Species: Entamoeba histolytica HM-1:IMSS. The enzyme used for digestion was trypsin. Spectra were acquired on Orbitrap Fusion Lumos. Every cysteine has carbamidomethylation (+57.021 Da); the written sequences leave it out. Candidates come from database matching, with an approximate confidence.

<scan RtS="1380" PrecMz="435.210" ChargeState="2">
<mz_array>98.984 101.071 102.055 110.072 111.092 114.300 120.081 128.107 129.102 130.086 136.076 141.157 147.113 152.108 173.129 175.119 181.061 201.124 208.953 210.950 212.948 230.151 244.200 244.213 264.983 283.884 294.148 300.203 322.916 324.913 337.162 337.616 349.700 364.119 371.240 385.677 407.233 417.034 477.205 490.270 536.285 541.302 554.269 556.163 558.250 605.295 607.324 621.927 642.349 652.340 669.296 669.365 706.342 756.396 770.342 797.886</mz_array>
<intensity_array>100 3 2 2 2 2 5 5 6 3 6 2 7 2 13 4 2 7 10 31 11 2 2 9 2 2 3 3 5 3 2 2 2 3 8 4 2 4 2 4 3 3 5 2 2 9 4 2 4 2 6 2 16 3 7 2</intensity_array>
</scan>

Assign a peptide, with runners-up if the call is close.
VTDM[Oxidation]IM[Oxidation]K (confidence 99%)

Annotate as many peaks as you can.
* 147.11 = y1 +K
* 294.15 = y2 +M[Oxidation]
* 407.23 = y3 +I
* 554.27 = y4 +M[Oxidation]
* 669.30 = y5 +D
* 770.34 = y6 +T
* 385.68 = y6²⁺
* 201.12 = b2 +VT
* 129.10 = y1-H2O
* 130.09 = y1-NH3
* 230.15 = y2-CH4SO
* 490.27 = y4-CH4SO
* 605.30 = y5-CH4SO
* 706.34 = y6-CH4SO
* 173.13 = a2

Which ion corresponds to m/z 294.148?
The signal at m/z 294.148 corresponds to y2, namely the last 2 residues (MK), charge 1+.

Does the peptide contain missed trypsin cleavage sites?
The peptide contains none.

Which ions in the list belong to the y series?
y1, y2, y3, y4, y5 and y6.